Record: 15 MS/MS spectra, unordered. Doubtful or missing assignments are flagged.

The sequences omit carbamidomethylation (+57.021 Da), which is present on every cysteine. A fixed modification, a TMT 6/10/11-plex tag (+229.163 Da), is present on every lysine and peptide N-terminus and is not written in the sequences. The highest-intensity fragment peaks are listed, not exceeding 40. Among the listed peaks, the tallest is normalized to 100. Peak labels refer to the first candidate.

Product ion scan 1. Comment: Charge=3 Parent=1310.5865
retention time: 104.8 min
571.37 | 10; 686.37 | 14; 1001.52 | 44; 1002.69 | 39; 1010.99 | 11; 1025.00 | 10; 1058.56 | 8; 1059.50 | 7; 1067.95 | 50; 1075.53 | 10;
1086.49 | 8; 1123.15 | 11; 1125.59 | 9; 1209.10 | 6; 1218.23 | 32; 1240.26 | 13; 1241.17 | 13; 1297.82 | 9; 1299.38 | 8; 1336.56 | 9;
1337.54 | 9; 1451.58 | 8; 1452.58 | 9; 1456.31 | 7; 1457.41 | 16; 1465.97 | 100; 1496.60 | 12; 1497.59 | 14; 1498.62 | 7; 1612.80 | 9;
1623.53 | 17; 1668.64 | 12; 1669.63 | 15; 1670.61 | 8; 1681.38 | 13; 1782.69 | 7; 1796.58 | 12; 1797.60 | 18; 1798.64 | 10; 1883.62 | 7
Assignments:
- y7, 1086.49
- y10, 1496.60
- y12, 1668.64
- y17 2+, 1067.95
- y20 2+, 1240.26
- b3, 571.37
- b4, 686.37
- b7, 1001.52
- b8, 1058.56
- b11, 1451.58
- b14, 1796.58
- b25 2+, 1465.97
- y24-H2O 2+, 1456.31
- y21 2+ or b22 2+, 1297.82
- y9 or b10, 1336.56
- b25-H2O 2+ or b25-NH3 2+, 1457.41
- y12 M+1, 1669.63
Candidate sequences:
- LLDDISN[+0.9840]GYDDTEDGGHTLGDCSYSYETTEK	weak
Observed mass: 3928.738 Da

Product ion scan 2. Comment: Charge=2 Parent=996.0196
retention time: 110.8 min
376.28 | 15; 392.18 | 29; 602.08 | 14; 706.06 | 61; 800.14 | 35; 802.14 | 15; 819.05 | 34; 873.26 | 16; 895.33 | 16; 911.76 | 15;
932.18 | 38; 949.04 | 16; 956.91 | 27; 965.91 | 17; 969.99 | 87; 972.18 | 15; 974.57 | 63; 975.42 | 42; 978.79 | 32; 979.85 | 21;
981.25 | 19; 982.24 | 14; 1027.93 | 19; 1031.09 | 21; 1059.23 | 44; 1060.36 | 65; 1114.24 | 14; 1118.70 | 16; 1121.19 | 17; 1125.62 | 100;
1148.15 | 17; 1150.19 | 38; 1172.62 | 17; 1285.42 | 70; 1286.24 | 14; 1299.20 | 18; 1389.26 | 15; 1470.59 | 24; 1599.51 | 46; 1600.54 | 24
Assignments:
- y3, 392.18
- y6, 706.06
- y7, 819.05
- y8, 932.18
- y12, 1389.26
- b4, 602.08
- b6, 802.14
- b7, 873.26
- b8, 1059.23
- b10, 1285.42
- b12, 1470.59
- b13, 1599.51
- b10 M+1, 1286.24
- b13 M+1, 1600.54
Candidate sequences:
- DASVAEAWLLGQEPYL	very strong
Monoisotopic mass: 1990.0250 Da; Precursor error: -0.2 ppm; Intensity explained: 36%; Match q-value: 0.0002; Protein match: Spectrin beta chain, non-erythrocytic 1 (Sptbn1, Q62261); Species: Mus musculus; Observed mass: 1990.025 Da; Order taken from the database: D1-V4, A5-E6, G11-Q12, P14-L16

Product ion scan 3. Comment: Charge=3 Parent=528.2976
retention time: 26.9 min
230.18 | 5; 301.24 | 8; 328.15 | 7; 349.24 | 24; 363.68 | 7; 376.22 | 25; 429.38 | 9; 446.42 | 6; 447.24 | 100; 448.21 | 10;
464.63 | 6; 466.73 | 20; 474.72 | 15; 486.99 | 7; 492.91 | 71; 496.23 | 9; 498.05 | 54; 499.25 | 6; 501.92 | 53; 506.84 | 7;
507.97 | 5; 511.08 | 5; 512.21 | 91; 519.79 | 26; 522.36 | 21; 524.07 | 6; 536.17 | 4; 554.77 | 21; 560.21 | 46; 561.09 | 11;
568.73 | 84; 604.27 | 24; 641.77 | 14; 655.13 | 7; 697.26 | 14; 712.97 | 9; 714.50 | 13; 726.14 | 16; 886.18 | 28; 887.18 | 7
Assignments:
- y1, 376.22
- y2, 447.24
- y3, 560.21
- y4, 697.26
- y4 2+, 349.24
- y5 2+, 429.38
- y6 2+, 464.63
- y9 2+, 641.77
- b1, 301.24
- b4, 655.13
- b5, 726.14
- b5 2+, 363.68
- b6, 886.18
- b7 2+, 512.21
- b8 2+, 568.73
- b9 2+, 604.27
- p-H2O 3+, 522.36
- y2 M+1, 448.21
- y3 M+1, 561.09
- b6 M+1, 887.18
Candidate sequences:
- APEQACHLAK	very strong
Monoisotopic mass: 1581.8703 Da; Precursor error: +0.4 ppm; Intensity explained: 61%; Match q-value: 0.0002; Protein match: 14-3-3 protein gamma (Ywhag, P61982); Species: Mus musculus; Observed mass: 1581.871 Da; Order taken from the database: P2-Q4

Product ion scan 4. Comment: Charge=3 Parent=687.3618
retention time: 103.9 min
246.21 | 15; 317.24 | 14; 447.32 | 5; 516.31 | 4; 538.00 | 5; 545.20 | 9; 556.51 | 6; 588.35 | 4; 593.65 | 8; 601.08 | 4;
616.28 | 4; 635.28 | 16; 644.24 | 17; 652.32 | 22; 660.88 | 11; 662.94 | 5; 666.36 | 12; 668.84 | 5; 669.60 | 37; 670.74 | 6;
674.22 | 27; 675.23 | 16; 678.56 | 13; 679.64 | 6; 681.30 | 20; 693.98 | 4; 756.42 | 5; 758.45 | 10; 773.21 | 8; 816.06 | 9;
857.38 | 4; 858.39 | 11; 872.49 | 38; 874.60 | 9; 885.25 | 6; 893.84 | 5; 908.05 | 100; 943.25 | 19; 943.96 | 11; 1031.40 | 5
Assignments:
- y2, 246.21
- y3, 317.24
- y5, 545.20
- y6, 674.22
- y8, 874.60
- y11 2+, 588.35
- b4, 556.51
- b5, 669.60
- b12 2+, 693.98
- b13 2+, 758.45
- b14 2+, 816.06
- b15 2+, 872.49
- b16 2+, 908.05
- b17 2+, 943.96
- b11-H2O 2+, 635.28
- b5 M+1, 670.74
Candidate sequences:
- GVGIISEGN[+0.9840]ETVEDIAAR	strong
Monoisotopic mass: 2059.0636 Da; Precursor error: -0.0 ppm; Intensity explained: 59%; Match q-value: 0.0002; Observed mass: 2059.064 Da; Order taken from the database: G1-I4, S6-E7, G8-E10, T11-V12

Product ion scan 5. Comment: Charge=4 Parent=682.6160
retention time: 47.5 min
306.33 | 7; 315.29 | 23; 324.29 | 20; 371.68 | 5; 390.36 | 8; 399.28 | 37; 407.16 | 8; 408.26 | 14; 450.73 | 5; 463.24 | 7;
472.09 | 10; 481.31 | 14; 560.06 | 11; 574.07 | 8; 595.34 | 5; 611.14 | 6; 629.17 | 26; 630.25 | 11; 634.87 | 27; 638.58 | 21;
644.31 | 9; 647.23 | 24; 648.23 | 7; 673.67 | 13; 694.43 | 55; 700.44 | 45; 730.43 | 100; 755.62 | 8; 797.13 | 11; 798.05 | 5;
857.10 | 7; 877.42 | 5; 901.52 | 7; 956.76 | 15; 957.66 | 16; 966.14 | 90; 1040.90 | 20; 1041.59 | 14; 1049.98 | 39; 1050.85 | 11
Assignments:
- y2, 463.24
- y4, 629.17
- y4 2+, 315.29
- y5, 700.44
- y6, 797.13
- y6 2+, 399.28
- y11 2+, 634.87
- b4, 574.07
- b6 2+, 371.68
- b7 2+, 407.16
- b8 2+, 450.73
- b11 2+, 730.43
- b15 2+, 901.52
- b16 2+, 966.14
- b18 2+, 1049.98
- y4-H2O, 611.14
- b16-H2O 2+, 956.76
- b18-H2O 2+, 1040.90
- y15 2+ or b16-NH3 2+, 957.66
- y4 M+1, 630.25
- y6 M+1, 798.05
Candidate sequences:
- SDAAPAASDSKPSSAEPAPS[-18.0106]SK	very weak
- SDAAPAASDSKPSSAEPAPSS[-18.0106]K	very weak
Observed mass: 2726.435 Da

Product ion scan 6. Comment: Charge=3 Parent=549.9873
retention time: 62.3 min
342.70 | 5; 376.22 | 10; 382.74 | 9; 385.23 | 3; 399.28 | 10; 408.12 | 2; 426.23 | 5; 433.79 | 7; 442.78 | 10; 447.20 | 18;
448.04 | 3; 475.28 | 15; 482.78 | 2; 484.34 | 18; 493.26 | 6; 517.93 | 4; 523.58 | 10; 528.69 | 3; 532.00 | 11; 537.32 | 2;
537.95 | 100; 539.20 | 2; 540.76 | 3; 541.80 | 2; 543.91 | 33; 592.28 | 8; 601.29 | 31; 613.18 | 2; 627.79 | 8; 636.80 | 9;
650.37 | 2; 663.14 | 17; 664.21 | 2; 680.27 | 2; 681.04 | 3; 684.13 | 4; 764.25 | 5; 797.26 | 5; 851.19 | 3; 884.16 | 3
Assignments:
- y1, 376.22
- y2, 447.20
- y4, 663.14
- y5, 764.25
- y5 2+, 382.74
- y6, 851.19
- y6 2+, 426.23
- b3, 613.18
- b4, 684.13
- b5, 797.26
- b5 2+, 399.28
- b6 2+, 442.78
- b7 2+, 493.26
- b9 2+, 601.29
- b10 2+, 636.80
- b7-H2O 2+, 484.34
- b9-H2O 2+, 592.28
- p-H2O 3+, 543.91
- y2 M+1, 448.04
- y4 M+1, 664.21
Candidate sequences:
- HFVALSTN[+0.9840]TAK	strong
Monoisotopic mass: 1646.9398 Da; Precursor error: +0.2 ppm; Intensity explained: 52%; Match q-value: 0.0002; Observed mass: 1646.940 Da; Order taken from the database: H1-V3, N8-T9

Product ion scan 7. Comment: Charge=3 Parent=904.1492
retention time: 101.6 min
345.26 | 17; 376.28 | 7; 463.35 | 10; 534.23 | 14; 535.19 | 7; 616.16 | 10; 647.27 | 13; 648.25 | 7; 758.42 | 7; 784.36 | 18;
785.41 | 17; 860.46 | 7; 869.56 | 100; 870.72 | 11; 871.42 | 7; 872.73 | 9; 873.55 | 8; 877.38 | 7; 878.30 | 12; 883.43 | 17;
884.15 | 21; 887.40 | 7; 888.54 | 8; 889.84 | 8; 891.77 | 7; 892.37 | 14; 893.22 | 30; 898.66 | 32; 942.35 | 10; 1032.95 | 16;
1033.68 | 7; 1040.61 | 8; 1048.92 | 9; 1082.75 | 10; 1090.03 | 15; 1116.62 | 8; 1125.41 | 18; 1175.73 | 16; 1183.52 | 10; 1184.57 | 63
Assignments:
- y1, 376.28
- y2, 463.35
- y3, 534.23
- y4, 647.27
- y5, 784.36
- y8, 1082.75
- y20 2+, 1183.52
- b1, 345.26
- b4, 616.16
- b7, 942.35
- b12 2+, 758.42
- b17 2+, 1032.95
Candidate sequences:
- N[+0.9840]GVDVNICNQNGLNALHLASK	strong
Monoisotopic mass: 2709.4274 Da; Precursor error: -0.6 ppm; Intensity explained: 23%; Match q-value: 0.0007; Protein match: Ankyrin-3 (Ank3, G5E8K5); Species: Mus musculus; Observed mass: 2709.426 Da; Order taken from the database: G2-D4, V5-I7, C8-G12, N14-L16

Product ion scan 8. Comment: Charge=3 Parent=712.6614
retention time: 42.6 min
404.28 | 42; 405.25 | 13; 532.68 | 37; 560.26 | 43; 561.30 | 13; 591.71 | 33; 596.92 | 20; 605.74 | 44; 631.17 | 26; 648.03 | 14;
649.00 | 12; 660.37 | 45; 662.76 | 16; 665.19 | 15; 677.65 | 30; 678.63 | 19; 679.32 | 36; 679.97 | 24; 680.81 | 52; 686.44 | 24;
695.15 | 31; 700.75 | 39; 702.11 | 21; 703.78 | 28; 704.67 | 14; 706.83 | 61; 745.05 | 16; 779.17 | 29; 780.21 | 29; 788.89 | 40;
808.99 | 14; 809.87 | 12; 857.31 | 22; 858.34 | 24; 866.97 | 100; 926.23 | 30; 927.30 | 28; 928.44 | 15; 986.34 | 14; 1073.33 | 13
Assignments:
- y4, 404.28
- y6, 648.03
- y7, 779.17
- y8, 926.23
- y9 2+, 532.68
- y14 2+, 788.89
- b4, 560.26
- b7, 857.31
- b8, 986.34
- b9, 1073.33
- b10 2+, 605.74
- b11 2+, 679.32
- b12 2+, 745.05
- b14 2+, 866.97
- b10-H2O 2+, 596.92
- y6-NH3 or y11-H2O 2+, 631.17
- p-H2O 3+, 706.83
- y4 M+1, 405.25
- b4 M+1, 561.30
Candidate sequences:
- GSGEPAEQ[+0.9840]SHFMEDGTAR	moderate
- GSGEPAEQSHFMEDGTAR with an M+1 precursor	very weak
Protein match: Caskin-1 (Caskin1, Q6P9K8); Species: Mus musculus; Observed mass: 2134.962 Da

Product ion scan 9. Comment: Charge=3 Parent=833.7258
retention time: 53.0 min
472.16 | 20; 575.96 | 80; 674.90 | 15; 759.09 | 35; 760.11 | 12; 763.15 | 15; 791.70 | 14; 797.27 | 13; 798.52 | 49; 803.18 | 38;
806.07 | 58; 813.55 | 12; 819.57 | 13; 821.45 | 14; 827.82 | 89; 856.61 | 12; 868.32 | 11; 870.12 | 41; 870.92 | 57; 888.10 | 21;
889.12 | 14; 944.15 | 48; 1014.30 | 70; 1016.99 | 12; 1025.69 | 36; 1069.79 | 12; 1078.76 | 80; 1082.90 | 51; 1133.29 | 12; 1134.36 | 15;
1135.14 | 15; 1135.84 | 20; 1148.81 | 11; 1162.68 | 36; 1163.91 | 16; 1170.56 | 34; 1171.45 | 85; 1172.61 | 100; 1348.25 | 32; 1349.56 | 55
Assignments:
- y5, 759.09
- y6, 888.10
- y10, 1348.25
- y10 2+, 674.90
- y14 2+, 868.32
- y16 2+, 1014.30
- y17 2+, 1078.76
- b2, 472.16
- b4, 763.15
- b12 2+, 806.07
- b13 2+, 870.12
- b14 2+, 944.15
- b15 2+, 1025.69
- b16 2+, 1082.90
- b17 2+, 1162.68
- b5-NH3, 803.18
- b8-NH3, 1133.29
- b12-NH3 2+ or b12-H2O 2+, 797.27
- y17-NH3 2+ or y17-H2O 2+, 1069.79
- y5 M+1, 760.11
- y6 M+1, 889.12
Candidate sequences:
- IEYQGSSRPAYEEFYNCR with an M+1 precursor	very strong
Monoisotopic mass: 2497.1535 Da; Intensity explained: 49%; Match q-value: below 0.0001; Protein match: Delta and Notch-like epidermal growth factor-related receptor (Dner, Q8JZM4); Species: Mus musculus; Observed mass: 2498.156 Da (M+1 peak); Order taken from the database: Y3-Q4, G5-R8, P9-E12

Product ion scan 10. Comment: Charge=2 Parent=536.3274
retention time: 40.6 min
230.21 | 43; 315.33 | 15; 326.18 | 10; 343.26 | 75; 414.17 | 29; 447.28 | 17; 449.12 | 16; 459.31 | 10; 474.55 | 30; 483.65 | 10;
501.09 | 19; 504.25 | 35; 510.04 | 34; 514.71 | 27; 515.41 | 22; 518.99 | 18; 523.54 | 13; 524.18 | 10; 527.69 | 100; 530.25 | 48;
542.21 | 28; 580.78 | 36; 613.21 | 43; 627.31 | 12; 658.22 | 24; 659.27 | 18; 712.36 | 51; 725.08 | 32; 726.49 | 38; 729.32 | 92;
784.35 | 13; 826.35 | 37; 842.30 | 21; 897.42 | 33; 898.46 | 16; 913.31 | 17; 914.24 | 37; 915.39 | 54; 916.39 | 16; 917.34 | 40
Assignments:
- y4 2+, 230.21
- y5, 530.25
- y6, 658.22
- y7, 729.32
- b1, 343.26
- b2, 414.17
- b3, 542.21
- b4, 613.21
- b5, 712.36
- b6, 826.35
- b7, 897.42
- b3-H2O, 524.18
- b7 M+1, 898.46
Candidate sequences:
- LAQAVNAR	very strong
Monoisotopic mass: 1070.6399 Da; Precursor error: +0.3 ppm; Intensity explained: 43%; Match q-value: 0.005; Protein match: Ubiquitin-like modifier-activating enzyme 1 (Uba1, Q02053); Species: Mus musculus; Observed mass: 1070.640 Da; Order taken from the database: none

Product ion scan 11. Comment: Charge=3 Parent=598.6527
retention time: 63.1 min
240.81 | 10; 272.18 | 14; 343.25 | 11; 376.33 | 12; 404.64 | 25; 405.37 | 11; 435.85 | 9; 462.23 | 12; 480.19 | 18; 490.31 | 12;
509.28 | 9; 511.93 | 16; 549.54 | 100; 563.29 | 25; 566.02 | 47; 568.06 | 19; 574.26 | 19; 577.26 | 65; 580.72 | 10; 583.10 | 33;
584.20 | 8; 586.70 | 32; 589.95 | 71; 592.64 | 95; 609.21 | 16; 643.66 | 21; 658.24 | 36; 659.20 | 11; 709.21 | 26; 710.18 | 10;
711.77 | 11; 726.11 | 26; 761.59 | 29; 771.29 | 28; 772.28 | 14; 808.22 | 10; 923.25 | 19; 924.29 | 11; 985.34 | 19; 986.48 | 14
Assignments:
- y2, 272.18
- y4, 480.19
- y6, 709.21
- y7, 808.22
- y7 2+, 404.64
- y8, 923.25
- y9 2+, 511.93
- y10 2+, 568.06
- b4, 658.24
- b5, 771.29
- b7, 985.34
- b11 2+, 726.11
- b12 2+, 761.59
- y8 2+ or y4-H2O, 462.23
- b4 M+1, 659.20
- y6 M+1, 710.18
- b5 M+1, 772.28
- y8 M+1, 924.29
- b7 M+1, 986.48
Candidate sequences:
- AEVEIVDVNDHAPR with an M+1 precursor	very strong
Monoisotopic mass: 1791.9318 Da; Intensity explained: 36%; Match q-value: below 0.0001; Protein match: Protocadherin gamma C4 (Pcdhgc4, Q91XX0); Species: Mus musculus; Observed mass: 1792.936 Da (M+1 peak); Order taken from the database: A1-E4, N9-D10, P13-R14

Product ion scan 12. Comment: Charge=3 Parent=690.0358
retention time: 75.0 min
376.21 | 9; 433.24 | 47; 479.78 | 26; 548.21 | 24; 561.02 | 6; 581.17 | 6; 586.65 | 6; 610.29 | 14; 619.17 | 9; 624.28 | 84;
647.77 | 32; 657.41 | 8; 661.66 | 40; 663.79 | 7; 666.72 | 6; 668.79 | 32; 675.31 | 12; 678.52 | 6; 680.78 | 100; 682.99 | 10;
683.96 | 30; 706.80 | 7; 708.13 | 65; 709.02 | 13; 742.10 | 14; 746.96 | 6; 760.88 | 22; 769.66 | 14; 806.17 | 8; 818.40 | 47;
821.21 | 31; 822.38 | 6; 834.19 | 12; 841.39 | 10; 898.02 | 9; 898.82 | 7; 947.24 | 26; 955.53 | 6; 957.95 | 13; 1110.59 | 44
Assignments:
- y1, 376.21
- y2, 433.24
- y3, 548.21
- y4, 708.13
- y5, 821.21
- y6 2+, 479.78
- y7 2+, 561.02
- b6, 834.19
- b7, 947.24
- b8, 1110.59
- b9 2+, 624.28
- b10 2+, 680.78
- b11 2+, 760.88
- b12 2+, 818.40
- a6, 806.17
- p-H2O 3+, 683.96
- y4 M+1, 709.02
- y5 M+1, 822.38
Candidate sequences:
- EALGSFIYHLCN[+0.9840]GK	very strong
Monoisotopic mass: 2067.0865 Da; Precursor error: -0.4 ppm; Intensity explained: 69%; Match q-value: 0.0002; Protein match: Integral membrane protein 2C (Itm2c, Q91VK4); Species: Mus musculus; Observed mass: 2067.086 Da; Order taken from the database: E1-F6

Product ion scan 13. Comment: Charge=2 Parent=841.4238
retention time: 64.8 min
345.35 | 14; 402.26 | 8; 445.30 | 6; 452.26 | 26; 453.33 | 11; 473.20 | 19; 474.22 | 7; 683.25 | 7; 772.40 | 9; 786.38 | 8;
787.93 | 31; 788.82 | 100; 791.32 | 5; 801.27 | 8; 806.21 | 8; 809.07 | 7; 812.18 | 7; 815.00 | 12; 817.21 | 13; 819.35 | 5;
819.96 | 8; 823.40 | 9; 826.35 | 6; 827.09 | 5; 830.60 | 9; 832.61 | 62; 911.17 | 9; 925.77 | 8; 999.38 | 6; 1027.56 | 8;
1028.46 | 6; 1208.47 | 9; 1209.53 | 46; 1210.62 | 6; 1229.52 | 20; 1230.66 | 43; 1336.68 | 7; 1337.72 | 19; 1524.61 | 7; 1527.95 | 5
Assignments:
- y3, 452.26
- y8, 911.17
- y11, 1208.47
- y13, 1336.68
- b1, 345.35
- b2, 402.26
- b3, 473.20
- b5, 683.25
- b9, 1027.56
- b11, 1229.52
- y7-H2O, 806.21
- a3, 445.30
- y3 M+1, 453.33
- b3 M+1, 474.22
- b9 M+1, 1028.46
Candidate sequences:
- DGAPLSSGISDYNR with an M+1 precursor	very strong
Monoisotopic mass: 1679.8318 Da; Intensity explained: 27%; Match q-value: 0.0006; Protein match: Protein sidekick-2 (Sdk2, Q6V4S5); Species: Mus musculus; Observed mass: 1680.833 Da (M+1 peak); Order taken from the database: P4-L5, S7-I9, S10-D11, Y12-R14

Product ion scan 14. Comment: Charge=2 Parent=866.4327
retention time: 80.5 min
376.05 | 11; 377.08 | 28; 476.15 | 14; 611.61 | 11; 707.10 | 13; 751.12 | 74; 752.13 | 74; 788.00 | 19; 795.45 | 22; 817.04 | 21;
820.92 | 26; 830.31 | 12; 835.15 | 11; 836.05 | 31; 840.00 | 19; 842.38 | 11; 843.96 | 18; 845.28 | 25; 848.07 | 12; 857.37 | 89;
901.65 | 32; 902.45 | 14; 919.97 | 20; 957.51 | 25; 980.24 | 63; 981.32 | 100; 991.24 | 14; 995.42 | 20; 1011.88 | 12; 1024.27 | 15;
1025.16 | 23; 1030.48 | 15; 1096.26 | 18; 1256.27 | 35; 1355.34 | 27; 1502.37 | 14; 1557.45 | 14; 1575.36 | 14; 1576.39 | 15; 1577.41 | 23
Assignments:
- y7, 707.10
- y9, 980.24
- b1, 377.08
- b2, 476.15
- b4, 751.12
- b6, 1024.27
Candidate sequences:
- FVCDCIGTGFLGR with an M+1 precursor	weak
Observed mass: 1730.851 Da (M+1 peak)

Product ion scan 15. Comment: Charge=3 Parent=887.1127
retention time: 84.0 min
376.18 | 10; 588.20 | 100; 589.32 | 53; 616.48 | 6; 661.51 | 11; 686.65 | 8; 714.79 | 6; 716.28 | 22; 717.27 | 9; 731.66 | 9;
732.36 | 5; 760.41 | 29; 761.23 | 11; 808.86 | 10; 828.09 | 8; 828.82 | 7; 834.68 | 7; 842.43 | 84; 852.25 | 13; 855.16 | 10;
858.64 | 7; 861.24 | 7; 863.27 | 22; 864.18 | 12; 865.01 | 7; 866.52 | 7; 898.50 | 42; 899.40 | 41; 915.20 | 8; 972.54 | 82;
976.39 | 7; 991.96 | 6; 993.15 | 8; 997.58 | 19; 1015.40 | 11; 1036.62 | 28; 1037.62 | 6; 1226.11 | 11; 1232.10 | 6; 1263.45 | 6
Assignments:
- y1, 376.18
- y3, 588.20
- y4, 716.28
- y5, 863.27
- y6, 976.39
- y10 2+, 714.79
- b9 2+, 616.48
- b11 2+, 731.66
- b12 2+, 760.41
- b14 2+, 898.50
- y4 M+1, 717.27
- y5 M+1, 864.18
Candidate sequences:
- GILQGCNQMCAGYLFQPDK with an M+1 precursor	moderate
- GILQGCN[+0.9840]QMCAGYLFQPDK	very weak
Protein match: Glutamate decarboxylase 1 (Gad1, P48318); Species: Mus musculus; Observed mass: 2658.316 Da (M+1 peak)

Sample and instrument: organism=Mus musculus. The protein sample was treated with trypsin for digestion. Precursors were fragmented using CID. Expect fragment mass errors of up to 0.5 m/z.